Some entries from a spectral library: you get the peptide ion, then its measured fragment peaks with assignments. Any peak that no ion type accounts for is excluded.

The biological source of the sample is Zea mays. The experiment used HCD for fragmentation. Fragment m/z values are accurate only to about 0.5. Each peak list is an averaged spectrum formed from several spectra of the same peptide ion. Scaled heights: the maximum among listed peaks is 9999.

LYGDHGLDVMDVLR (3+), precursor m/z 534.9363
1018.62:2654 [y9 isotope]
1017.63:8227 [y9]
970.54:2654 [b9]
960.65:2578 [y8]
872.50:1533 [b8 isotope]
871.52:4946 [b8]
847.48:5180 [y7]
745.57:8578 [y13²⁺]
733.54:1455 [y6 isotope]
732.49:5292 [y6]
663.99:5727 [y12²⁺]
643.39:1908 [b6]
634.44:1285 [y5 isotope]
633.41:7411 [y5]
577.92:6596 [y10²⁺]
503.37:2004 [y4 isotope]
502.36:8925 [y4]
277.15:914 [b2]
249.13:5898 [a2]
175.08:5434 [y1]
136.07:9999 [Y immonium]
Probability: 0.99

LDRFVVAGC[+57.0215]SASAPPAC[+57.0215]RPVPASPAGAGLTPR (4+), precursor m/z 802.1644
1335.72:306 [b13 isotope]
1334.76:647 [b13]
1290.79:267 [y14]
1176.61:394 [b11]
1051.35:463 [y22²⁺]
1018.60:473 [b9]
1015.79:2197 [y21²⁺]
972.13:641 [y20²⁺]
936.80:9999 [y19²⁺]
927.90:871 [y19-H2O²⁺]
888.25:1764 [y18²⁺]
859.57:208 [b8 isotope]
858.64:527 [b8]
742.57:251 [y8]
731.53:279 [b6 isotope]
730.55:821 [b6]
671.53:377 [y7]
631.48:407 [b5]
624.96:2517 [y19³⁺]
543.48:230 [y5]
420.34:300 [y9²⁺]
Probability: 0.99

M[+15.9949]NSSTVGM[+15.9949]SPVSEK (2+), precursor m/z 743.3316
1225.40:1571 [y12 isotope]
1224.46:2300 [y12]
1138.41:1603 [y11 isotope]
1137.48:4509 [y11]
1050.36:2844 [y10]
950.41:1665 [y9 isotope]
949.43:4089 [y9]
851.42:2871 [y8 isotope]
850.34:9999 [y8]
646.31:3127 [y6]
560.20:1636 [y5 isotope]
559.21:5820 [y5]
519.09:1961 [b5-H2O]
418.02:1777 [b4-H2O]
363.06:6406 [y3]
349.08:4677 [b3]
276.17:1800 [y2]
261.96:8236 [b2]
258.08:1460 [y2-H2O]
245.03:3127 [b2-NH3]
146.98:1797 [y1]
129.03:2156 [y1-H2O]
Probability: 0.99